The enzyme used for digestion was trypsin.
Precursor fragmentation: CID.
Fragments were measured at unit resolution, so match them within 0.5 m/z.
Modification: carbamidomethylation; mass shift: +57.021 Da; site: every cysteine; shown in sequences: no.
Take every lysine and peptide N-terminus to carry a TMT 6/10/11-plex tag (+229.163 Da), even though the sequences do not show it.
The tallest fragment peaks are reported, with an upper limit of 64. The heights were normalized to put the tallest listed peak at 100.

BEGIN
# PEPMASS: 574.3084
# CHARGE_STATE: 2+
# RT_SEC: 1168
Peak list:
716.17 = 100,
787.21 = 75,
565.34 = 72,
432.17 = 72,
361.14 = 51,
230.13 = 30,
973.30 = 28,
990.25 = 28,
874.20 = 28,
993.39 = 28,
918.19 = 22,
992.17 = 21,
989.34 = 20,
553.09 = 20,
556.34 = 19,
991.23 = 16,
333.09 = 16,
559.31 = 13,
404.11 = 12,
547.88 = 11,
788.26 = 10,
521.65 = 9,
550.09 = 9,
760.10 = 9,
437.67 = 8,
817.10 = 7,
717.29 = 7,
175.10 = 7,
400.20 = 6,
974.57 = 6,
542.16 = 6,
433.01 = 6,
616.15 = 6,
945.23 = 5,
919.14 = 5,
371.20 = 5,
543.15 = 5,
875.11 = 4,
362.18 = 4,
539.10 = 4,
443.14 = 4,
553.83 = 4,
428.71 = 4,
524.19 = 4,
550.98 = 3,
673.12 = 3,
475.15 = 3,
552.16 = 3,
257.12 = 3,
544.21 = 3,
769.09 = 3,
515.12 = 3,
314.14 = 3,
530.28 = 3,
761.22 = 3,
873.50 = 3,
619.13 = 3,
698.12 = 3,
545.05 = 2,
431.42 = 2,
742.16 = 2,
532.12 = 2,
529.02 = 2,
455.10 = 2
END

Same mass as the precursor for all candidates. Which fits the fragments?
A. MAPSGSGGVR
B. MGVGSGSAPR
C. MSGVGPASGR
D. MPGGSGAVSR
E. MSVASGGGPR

Which one? A, MAPSGSGGVR. The matched b and y ions number 15 for A, 4 for B, 5 for C, 7 for D and 6 for E.

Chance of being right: 99%
Assignments: {"175.10": "y1", "475.15": "y5", "532.12": "y6", "619.13": "y7", "716.17": "y8", "787.21": "y9", "361.14": "b1", "432.17": "b2", "529.02": "b3", "616.15": "b4", "673.12": "b5", "760.10": "b6", "817.10": "b7", "874.20": "b8", "973.30": "b9", "515.12": "y6-NH3", "698.12": "y8-H2O", "742.16": "b6-H2O", "333.09": "a1", "404.11": "a2", "565.34": "parent-H2O++", "362.18": "b1 13C", "433.01": "b2 13C", "717.29": "y8 13C", "761.22": "b6 13C", "788.26": "y9 13C", "875.11": "b8 13C"}